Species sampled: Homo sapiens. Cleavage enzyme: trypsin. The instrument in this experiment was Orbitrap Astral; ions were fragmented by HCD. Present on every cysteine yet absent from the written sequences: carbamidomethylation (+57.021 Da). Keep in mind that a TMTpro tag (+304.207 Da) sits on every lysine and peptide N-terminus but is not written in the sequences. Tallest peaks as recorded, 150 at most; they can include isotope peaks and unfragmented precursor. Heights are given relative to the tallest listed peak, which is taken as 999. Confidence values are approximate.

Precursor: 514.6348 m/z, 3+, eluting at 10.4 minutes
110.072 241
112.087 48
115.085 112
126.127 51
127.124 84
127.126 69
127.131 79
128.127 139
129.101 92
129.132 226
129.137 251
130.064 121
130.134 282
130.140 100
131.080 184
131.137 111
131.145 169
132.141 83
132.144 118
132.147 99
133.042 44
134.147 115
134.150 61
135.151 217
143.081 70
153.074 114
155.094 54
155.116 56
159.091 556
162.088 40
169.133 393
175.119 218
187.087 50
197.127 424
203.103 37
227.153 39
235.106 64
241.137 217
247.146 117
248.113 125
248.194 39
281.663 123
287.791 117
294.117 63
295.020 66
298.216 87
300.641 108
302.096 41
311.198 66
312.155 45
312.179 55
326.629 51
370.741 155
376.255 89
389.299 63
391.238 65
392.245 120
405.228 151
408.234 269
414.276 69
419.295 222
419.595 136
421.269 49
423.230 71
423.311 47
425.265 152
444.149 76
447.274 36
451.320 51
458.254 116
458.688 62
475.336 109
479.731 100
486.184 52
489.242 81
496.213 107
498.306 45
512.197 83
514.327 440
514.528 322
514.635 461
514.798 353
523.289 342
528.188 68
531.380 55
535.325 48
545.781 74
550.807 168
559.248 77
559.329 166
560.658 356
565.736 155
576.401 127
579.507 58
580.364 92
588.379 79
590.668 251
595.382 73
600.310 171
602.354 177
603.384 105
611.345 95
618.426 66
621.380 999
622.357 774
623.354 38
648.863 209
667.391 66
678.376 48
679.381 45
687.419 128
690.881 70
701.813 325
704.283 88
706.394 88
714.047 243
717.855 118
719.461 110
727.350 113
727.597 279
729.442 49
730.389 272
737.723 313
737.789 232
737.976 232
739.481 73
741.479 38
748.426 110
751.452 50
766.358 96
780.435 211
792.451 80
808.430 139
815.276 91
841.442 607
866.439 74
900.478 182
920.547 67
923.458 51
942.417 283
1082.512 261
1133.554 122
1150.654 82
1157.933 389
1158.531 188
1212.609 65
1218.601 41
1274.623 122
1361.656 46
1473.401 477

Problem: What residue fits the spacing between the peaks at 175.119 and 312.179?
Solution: That is a gap of 137.060, so it matches histidine (H) (residue mass 137.059).

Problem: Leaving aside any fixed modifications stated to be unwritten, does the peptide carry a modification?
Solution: No, there is none to report.

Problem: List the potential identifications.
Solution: SMVWLPVLHR
Conf.: high, 99%

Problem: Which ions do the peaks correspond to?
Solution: 110.07 H immonium; 112.09 R-NH3 immonium; 126.13 reporter ion; 127.12 reporter ion; 127.13 reporter ion; 127.13 reporter ion; 128.13 reporter ion; 129.13 reporter ion; 129.14 reporter ion; 130.13 reporter ion; 130.14 reporter ion; 131.14 reporter ion; 131.15 reporter ion; 132.14 reporter ion; 132.14 reporter ion; 132.15 reporter ion; 134.15 reporter ion; 134.15 reporter ion; 135.15 reporter ion; 159.09 W immonium; 175.12 y1; 311.20 y5^2+; 312.18 y2; 392.25 b1; 408.23 y3-NH3; 425.27 y3; 447.27 internal PVLH; 514.64 prec^3+; 523.29 b2; 621.38 y5; 622.36 b3; 780.44 a4; 808.43 b4; 920.55 y7; 1150.65 y9